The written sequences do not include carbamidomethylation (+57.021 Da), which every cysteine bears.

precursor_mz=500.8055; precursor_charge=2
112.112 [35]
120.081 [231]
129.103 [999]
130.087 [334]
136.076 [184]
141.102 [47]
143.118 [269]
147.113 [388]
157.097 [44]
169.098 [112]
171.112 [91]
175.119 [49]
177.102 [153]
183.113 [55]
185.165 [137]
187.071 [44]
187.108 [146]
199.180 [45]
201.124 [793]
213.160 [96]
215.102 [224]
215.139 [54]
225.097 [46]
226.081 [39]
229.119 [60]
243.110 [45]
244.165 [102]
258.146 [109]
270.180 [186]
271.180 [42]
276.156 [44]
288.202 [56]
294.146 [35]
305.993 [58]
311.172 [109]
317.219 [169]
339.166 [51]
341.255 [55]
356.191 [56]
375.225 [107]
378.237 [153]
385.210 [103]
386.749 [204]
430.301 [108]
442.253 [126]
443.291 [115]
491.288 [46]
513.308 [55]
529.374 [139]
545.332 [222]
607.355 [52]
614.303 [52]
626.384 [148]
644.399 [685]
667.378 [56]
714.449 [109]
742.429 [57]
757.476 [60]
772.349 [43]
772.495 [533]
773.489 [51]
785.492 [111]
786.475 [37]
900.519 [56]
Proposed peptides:
  DIKDVLGLK (prob. 99%)
Molecular formula: C45H81N11O14
Bonds covered: 7 of 8
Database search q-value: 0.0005
Source protein: Phenylalanine--tRNA ligase beta subunit (pheT, Q189P6)
Residues: 153-161
Taxon: Clostridioides difficile
Stretches of unproven order: G7-L8
Fragment ions: y1 = 147.113, y3 = 317.219, y4 = 430.301, y5 = 529.374, y6 = 644.399, y7 = 772.495, y7^2 = 386.749, y8^2 = 443.291, b2 = 229.119, y1-H2O = 129.103, y1-NH3 = 130.087, y6-H2O = 626.384, y7-NH3^2 = 378.237, a2 = 201.124, internal LG-CO = 143.118, internal LG = 171.112, internal VL-CO = 185.165, internal DV-CO = 187.108, internal VL = 213.160, internal DV = 215.102, internal VLG = 270.180, internal DVLG = 385.210

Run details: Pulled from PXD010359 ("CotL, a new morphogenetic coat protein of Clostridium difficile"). Sample organism: Clostridioides difficile 630. The sample: strain: 630; material: spores; extract: total spore proteins, urea 8 M. The proteins underwent trypsin digestion. MS/MS on Q Exactive HF, fragmentation by HCD.